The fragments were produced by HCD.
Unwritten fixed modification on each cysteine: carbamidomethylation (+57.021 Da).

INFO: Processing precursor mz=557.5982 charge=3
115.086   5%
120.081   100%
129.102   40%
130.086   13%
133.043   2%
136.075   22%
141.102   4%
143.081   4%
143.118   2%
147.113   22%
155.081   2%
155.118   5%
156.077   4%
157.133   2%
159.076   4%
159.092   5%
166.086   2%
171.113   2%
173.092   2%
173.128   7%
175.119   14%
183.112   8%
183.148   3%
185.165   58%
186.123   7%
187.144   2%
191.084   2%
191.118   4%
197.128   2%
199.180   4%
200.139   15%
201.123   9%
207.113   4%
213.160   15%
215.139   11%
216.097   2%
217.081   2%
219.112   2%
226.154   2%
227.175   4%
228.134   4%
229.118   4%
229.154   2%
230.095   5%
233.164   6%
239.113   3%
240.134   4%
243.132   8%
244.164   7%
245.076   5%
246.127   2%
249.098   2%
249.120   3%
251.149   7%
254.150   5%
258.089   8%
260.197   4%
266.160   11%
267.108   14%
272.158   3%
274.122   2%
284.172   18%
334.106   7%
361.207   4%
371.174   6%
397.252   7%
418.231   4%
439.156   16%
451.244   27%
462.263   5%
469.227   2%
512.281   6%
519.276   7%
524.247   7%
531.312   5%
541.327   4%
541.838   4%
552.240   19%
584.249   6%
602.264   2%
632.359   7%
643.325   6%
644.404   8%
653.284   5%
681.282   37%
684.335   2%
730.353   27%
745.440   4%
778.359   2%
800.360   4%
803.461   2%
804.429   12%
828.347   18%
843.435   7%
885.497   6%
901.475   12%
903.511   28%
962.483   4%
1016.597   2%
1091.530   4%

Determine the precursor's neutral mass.
The neutral mass is 1669.773 Da, from (m/z − 1.00728) × 3.

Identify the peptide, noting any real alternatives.
#1 HEGDLEFISMDLHK (0.99)

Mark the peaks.
120.081 = F immonium, 129.102 = y1-18, 130.086 = y1-17, 147.113 = y1, 239.113 = a2, 249.098 = b2-18, 266.160 = y2-18, 267.108 = b2, 284.172 = y2, 334.106 = SMD internal, 397.252 = y3, 439.156 = b4, 512.281 = y4, 524.247 = a5, 552.240 = b5, 643.325 = y5, 653.284 = a6, 681.282 = b6, 730.353 = y6, 800.360 = a7, 828.347 = b7, 843.435 = y7

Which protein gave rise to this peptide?
Serine/threonine-protein kinase VRK3 (VRK3, Q8IV63), residues 350 to 363.